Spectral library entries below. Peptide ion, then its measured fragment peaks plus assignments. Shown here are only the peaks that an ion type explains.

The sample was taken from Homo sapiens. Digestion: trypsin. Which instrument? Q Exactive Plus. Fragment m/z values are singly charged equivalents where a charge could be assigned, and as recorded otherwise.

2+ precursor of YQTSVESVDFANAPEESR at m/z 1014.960
175.119 (6.60) y1
212.102 (3.10) int. QT-H2O
227.101 (5.63) int. PE
230.113 (3.63) int. QT
262.150 (21.17) y2
275.101 (8.69) b2-NH3
292.128 (70.56) b2
298.138 (5.55) int. APE
375.166 (3.70) b3-H2O
391.191 (8.07) y3
393.176 (5.66) b3
462.194 (3.74) b4-H2O
600.263 (3.11) y5-NH3
617.286 (69.29) y5
671.294 (3.04) y6-NH3
688.323 (18.55) y6
802.366 (10.35) y7
873.403 (19.90) y8
1020.468 (72.27) y9
1135.490 (27.17) y10
1234.571 (24.85) y11
1321.588 (22.96) y12
1433.622 (8.38) y13-NH3
1450.639 (100.00) y13
1737.791 (5.77) y16
Confidence: 99%

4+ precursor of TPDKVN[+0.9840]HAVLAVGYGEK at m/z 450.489
129.102 (45.95) y1-H2O
130.086 (25.17) y1-NH3
136.076 (67.04) immonium Y
147.113 (41.92) y1
169.061 (16.19) int. GE-H2O
171.113 (21.45) a2
187.071 (9.48) int. GE
193.097 (31.52) int. GY-CO
199.108 (8.46) b2
213.087 (8.46) int. PD
221.092 (14.59) int. GY
253.093 (8.14) int. N[+0.9840]H
258.144 (16.74) y2-H2O
276.155 (7.77) y2
278.113 (13.07) int. GYG
333.176 (63.33) y3
473.245 (12.66) b9-H2O++
496.239 (23.68) y4
553.261 (100.00) y5
652.330 (11.69) y6
692.336 (6.49) int. PDKVN[+0.9840]H
765.391 (6.98) a7
793.388 (24.26) b7
836.424 (22.05) a8
846.409 (21.35) b8-H2O
864.420 (97.12) b8
935.490 (34.40) a9
963.488 (80.52) b9
1048.570 (15.67) a10
1058.563 (11.52) b10-H2O
1076.573 (32.35) b10
1147.611 (17.80) b11
Confidence: 85%

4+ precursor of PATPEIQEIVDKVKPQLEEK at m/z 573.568
169.096 (61.38) b2
199.107 (29.96) int. TP
209.092 (4.82) int. PE-H2O
226.117 (36.43) int. PQ
227.101 (49.68) int. PE
242.148 (13.32) a3
244.128 (11.82) int. DK
258.143 (15.70) y2-H2O
270.143 (41.48) b3
276.154 (16.47) y2
340.184 (6.67) int. PEI
343.195 (13.42) int. VDK
371.189 (8.15) int. EIQ
442.266 (7.29) int. VDKV
468.244 (33.01) a5
496.239 (68.21) b5
549.827 (6.27) y9++
597.282 (12.59) int. PEIQE
609.322 (7.92) b6
656.874 (9.44) y11++
743.388 (100.00) y6
832.958 (6.15) y14-H2O++
871.481 (43.02) y7
898.500 (7.43) y15++
963.029 (5.93) y16++
970.546 (12.23) y8
1554.856 (14.03) y13
1665.895 (25.93) y14-NH3
Confidence: 99%